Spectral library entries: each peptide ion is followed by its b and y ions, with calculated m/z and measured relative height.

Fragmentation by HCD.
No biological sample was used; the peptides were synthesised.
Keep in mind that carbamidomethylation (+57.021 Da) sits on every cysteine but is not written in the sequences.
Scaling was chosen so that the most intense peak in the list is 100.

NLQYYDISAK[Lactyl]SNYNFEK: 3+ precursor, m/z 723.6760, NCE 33
147.113	17	y1
228.134	33	b2
276.155	12	y2
350.669	1	y5^2
356.193	44	b3
423.224	20	y3
519.256	19	b4
537.267	25	y4
551.264	6	y8^2
682.320	8	b5
700.330	28	y5
797.346	20	b6
814.373	27	y6
901.405	100	y7
910.430	7	b7
971.447	1	y15^2
1068.500	8	b9
1101.521	32	y8
1172.558	20	y9
1259.590	24	y10
1355.648	2	b11
1372.674	3	y11
1469.691	1	b12
1487.701	3	y12
1650.765	2	y13

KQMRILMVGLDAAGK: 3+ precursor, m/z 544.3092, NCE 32
138.089	1	y3^2
147.113	2	y1
204.134	13	y2
257.161	1	b2
275.171	12	y3
346.208	16	y4
365.708	2	y8^2
388.201	1	b3
431.229	4	y9^2
461.235	12	y5
487.771	1	y10^2
544.313	3	y11^2
574.320	9	y6
622.363	1	y12^2
631.341	83	y7
657.386	1	b5
714.397	1	b13^2
730.409	63	y8
770.471	1	b6
861.450	100	y9
974.534	18	y10

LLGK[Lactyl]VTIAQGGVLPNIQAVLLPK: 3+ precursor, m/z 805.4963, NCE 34
147.113	6	y1
227.175	8	b2
244.166	53	y2
284.197	5	b3
357.250	14	y3
399.260	1	b7^2
434.779	7	b8^2
470.334	11	y4
484.313	14	b4
498.808	3	b9^2
527.319	14	b10^2
546.842	31	y10^2
555.830	6	b11^2
569.402	8	y5
583.381	15	b5
603.384	6	y11^2
605.364	1	b12^2
640.439	13	y6
681.429	2	y13^2
684.429	16	b6
768.498	16	y7
797.513	19	b7
823.996	1	b16^2
868.550	11	b8
881.582	12	y8
923.543	1	b18^2
995.625	11	y9
996.609	12	b9
1053.630	3	b10
1092.678	100	y10
1094.657	18	y21^2
1110.652	21	b11
1205.762	13	y11
1209.720	8	b12
1304.830	3	y12
1322.804	3	b13
1361.851	2	y13
1418.873	4	y14
1419.857	3	b14

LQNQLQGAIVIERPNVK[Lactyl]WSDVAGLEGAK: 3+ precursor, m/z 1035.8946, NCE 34
147.113	27	y1
218.150	16	y2
242.150	100	b2
275.171	63	y3
356.193	55	b3
404.214	38	y4
484.251	32	b4
517.298	17	y5
574.320	35	y6
597.336	16	b5
645.357	35	y7
744.425	42	y8
859.452	9	y9
899.976	14	y16^2
946.484	23	y10
964.497	10	y17^2
1021.039	26	y18^2
1070.573	21	y19^2
1127.115	22	y20^2
1132.563	18	y11
1162.634	15	y21^2
1191.145	60	y22^2
1255.174	24	y23^2
1311.716	29	y24^2
1432.767	11	y26^2
1642.844	12	y15

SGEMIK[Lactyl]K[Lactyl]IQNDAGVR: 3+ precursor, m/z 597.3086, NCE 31
145.061	34	b2
175.119	74	y1
274.103	86	b3
274.187	6	y2
316.162	11	y6^2
331.209	38	y3
380.191	3	y7^2
402.246	81	y4
405.144	43	b4
436.733	5	y8^2
459.734	2	b7^2
517.273	47	y5
518.228	35	b5
536.791	6	y9^2
631.316	90	y6
636.849	21	y10^2
718.344	27	b6
759.374	100	y7
872.458	65	y8
918.460	30	b7
1031.544	5	b8
1072.575	12	y9
1272.691	4	y10
1385.775	2	y11

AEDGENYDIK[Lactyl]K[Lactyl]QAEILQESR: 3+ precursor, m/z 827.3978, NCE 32
175.119	41	y1
201.087	41	b2
260.130	2	y4^2
262.151	45	y2
316.114	15	b3
316.672	8	y5^2
373.135	17	b4
373.214	2	y6^2
391.194	24	y3
473.254	2	y8^2
502.178	26	b5
519.252	64	y4
616.221	9	b6
632.336	100	y5
637.341	15	y10^2
704.317	3	b11^2
737.399	12	y11^2
745.420	76	y6
768.347	1	b12^2
779.284	22	b7
793.941	3	y12^2
803.865	8	b13^2
851.455	1	y13^2
868.386	1	b14^2
874.463	66	y7
894.311	22	b8
924.929	1	b15^2
945.500	94	y8
1007.395	14	b9
1073.559	67	y9
1207.511	20	b10
1273.675	33	y10
1407.627	6	b11
1473.791	5	y11
1535.686	1	b12
1701.902	1	y13

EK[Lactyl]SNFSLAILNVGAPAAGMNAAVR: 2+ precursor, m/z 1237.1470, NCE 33
175.119	26	y1
274.187	6	y2
330.166	16	b2
345.224	7	y3
416.262	6	y4
417.198	4	b3
530.305	4	y5
678.309	9	b5
718.366	16	y7
789.404	11	y8
878.425	3	b7
949.463	9	b8
957.493	87	y10
1028.531	19	y11
1029.520	16	b20^2
1062.547	5	b9
1085.552	100	y12
1184.620	25	y13
1298.663	53	y14
1411.747	55	y15
1524.832	22	y16
1595.869	21	y17
1795.985	6	y19

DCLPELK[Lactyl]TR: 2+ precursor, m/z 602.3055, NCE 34
175.119	10	y1
276.167	2	y2
408.235	11	y6^2
464.777	1	y7^2
476.283	5	y3
589.367	11	y4
718.409	8	y5
815.462	100	y6
928.546	11	y7

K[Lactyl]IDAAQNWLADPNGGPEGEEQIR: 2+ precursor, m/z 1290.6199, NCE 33
175.119	11	y1
288.203	4	y2
314.207	6	b2
416.262	4	y3
429.234	15	b3
500.271	7	b4
545.304	6	y4
571.309	3	b5
731.368	16	y6
813.410	3	b7
957.464	6	y8
999.489	5	b8
1014.485	8	y9
1071.506	9	y10
1282.602	100	y12
1397.629	8	y13
1468.666	14	y14
1581.750	9	y15

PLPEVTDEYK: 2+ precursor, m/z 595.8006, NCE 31
147.113	17	y1
211.144	45	b2
308.197	1	b3
310.176	16	y2
328.150	1	y5^2
437.239	1	b4
439.219	7	y3
442.206	1	y7^2
490.732	76	y8^2
536.308	1	b5
547.274	3	y9^2
554.246	5	y4
637.356	1	b6
655.293	15	y5
754.362	26	y6
881.425	1	b8
883.404	15	y7
980.457	100	y8
1044.488	2	b9
1093.541	3	y9

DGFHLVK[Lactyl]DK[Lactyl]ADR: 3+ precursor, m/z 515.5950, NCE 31
173.056	6	b2
175.119	60	y1
181.095	2	y3^2
229.095	1	b4^2
281.153	12	y4^2
285.637	1	b5^2
290.146	39	y2
320.124	1	b3
335.171	1	b6^2
338.667	5	y5^2
361.183	100	y3
435.229	3	b7^2
438.725	22	y6^2
457.183	34	b4
488.259	1	y7^2
492.743	1	b8^2
561.299	60	y4
570.267	57	b5
592.801	1	b9^2
613.330	8	y9^2
669.336	53	b6
676.326	92	y5
685.833	1	b11^2
686.865	5	y10^2
715.375	1	y11^2
869.452	14	b7
876.442	26	y6
975.511	6	y7
984.479	11	b8
1088.595	4	y8
1184.595	1	b9
1225.654	1	y9

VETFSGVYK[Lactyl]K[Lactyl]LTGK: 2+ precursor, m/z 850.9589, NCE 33
147.113	12	y1
204.134	31	y2
229.118	100	b2
305.182	47	y3
330.166	37	b3
418.266	31	y4
491.284	3	y7^2
618.382	37	y5
621.288	2	b6
749.395	3	b12^2
818.498	18	y6
981.562	33	y7
1080.630	4	y8
1137.651	15	y9
1224.683	17	y10
1371.752	3	y11

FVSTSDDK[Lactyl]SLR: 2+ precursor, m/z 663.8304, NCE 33
175.119	9	y1
247.144	18	b2
288.203	2	y2
334.176	3	b3
375.235	4	y3
446.722	1	y7^2
497.246	1	y8^2
575.351	14	y4
690.378	13	y5
805.405	10	y6
892.437	26	y7
993.485	18	y8
1080.517	100	y9
1179.585	5	y10

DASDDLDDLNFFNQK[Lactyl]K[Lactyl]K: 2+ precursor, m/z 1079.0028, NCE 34
147.113	31	y1
187.071	55	b2
274.103	21	b3
347.229	100	y2
389.130	32	b4
504.157	37	b5
547.345	89	y3
617.241	18	b6
675.404	30	y4
732.268	13	b7
789.446	80	y5
847.295	16	b8
936.515	94	y6
960.379	8	b9
1083.583	74	y7
1197.626	82	y8
1221.491	6	b11
1310.710	33	y9
1425.737	36	y10
1540.764	46	y11
1653.848	11	y12